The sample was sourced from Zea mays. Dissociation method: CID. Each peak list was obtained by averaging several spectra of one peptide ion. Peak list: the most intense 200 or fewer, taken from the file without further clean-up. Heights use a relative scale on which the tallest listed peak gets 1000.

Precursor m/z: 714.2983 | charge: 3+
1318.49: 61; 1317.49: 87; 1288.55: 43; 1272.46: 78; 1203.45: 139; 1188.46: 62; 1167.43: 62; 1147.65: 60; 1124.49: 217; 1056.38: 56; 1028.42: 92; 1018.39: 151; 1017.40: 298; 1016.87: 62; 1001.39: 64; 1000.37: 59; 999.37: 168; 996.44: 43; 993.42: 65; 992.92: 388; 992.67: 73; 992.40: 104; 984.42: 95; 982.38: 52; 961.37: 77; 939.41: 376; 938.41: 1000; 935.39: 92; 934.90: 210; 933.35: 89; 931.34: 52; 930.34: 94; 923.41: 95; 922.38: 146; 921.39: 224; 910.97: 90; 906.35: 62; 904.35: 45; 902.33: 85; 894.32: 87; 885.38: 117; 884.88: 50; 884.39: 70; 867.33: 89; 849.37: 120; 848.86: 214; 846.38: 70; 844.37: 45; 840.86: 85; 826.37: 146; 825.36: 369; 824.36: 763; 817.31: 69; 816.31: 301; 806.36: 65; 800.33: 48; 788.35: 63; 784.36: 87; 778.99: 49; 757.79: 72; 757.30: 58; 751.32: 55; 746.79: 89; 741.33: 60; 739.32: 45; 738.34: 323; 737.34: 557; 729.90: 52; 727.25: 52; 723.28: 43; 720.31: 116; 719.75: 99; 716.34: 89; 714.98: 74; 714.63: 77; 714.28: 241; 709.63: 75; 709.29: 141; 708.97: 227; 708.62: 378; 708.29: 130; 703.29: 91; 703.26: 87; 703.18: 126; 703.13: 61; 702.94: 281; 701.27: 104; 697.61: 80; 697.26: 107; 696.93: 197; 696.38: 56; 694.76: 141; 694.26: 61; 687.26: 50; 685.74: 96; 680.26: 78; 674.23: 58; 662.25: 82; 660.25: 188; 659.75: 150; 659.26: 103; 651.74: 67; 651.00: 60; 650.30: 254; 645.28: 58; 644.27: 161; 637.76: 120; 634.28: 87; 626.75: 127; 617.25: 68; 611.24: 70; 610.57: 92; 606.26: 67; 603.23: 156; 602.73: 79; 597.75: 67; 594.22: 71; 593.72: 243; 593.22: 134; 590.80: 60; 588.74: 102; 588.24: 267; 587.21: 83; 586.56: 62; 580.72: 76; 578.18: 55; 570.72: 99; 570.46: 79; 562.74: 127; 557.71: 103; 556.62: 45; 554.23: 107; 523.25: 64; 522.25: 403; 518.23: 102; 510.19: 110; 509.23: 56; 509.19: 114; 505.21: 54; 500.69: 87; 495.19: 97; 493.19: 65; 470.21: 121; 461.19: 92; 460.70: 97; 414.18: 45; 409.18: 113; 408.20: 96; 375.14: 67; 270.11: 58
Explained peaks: 408.20 (y4); 414.18 (b3); 460.70 (y9-H2O++); 461.19 (y9-H2O++ M+1); 500.69 (b9-NH3++); 505.21 (y5-NH3); 509.19 (b9++); 522.25 (y5); 523.25 (y5 M+1); 554.23 (y10-NH3++); 562.74 (y10++); 593.22 (b10-H2O++); 593.72 (b10-NH3++); 594.22 (b10-NH3++ M+1); 597.75 (y11-NH3++); 606.26 (y11++); 644.27 (b5); 645.28 (b5 M+1); 650.30 (y6); 659.26 (b11++); 659.75 (b11++ M+1); 660.25 (b11++ M+2); 694.26 (b12-NH3++); 708.29 (prec-H2O+++); 708.62 (prec-NH3+++); 714.28 (prec+++); 714.63 (prec+++ M+1); 720.31 (y7-NH3); 737.34 (y7); 738.34 (y7 M+1); 806.36 (y8-H2O); 816.31 (b7); 817.31 (b7 M+1); 824.36 (y8); 825.36 (y8 M+1); 826.37 (y8 M+2); 867.33 (b15++); 902.33 (b16-NH3++); 921.39 (y9-NH3); 922.38 (y9-NH3 M+1); 930.34 (b8); 931.34 (b8 M+1); 938.41 (y9); 939.41 (y9 M+1); 999.37 (b9-H2O); 1000.37 (b9-H2O M+1); 1017.40 (b9); 1018.39 (b9 M+1); 1124.49 (y10); 1203.45 (b10); 1317.49 (b11); 1318.49 (b11 M+1)
Likeliest peptide: FEHETN(+0.98)GNSWNSSQNSSSK - 95%
Intensity explained: 52% | Order taken from the database: F1-H3, E4-T5, N6-G7, S16-K19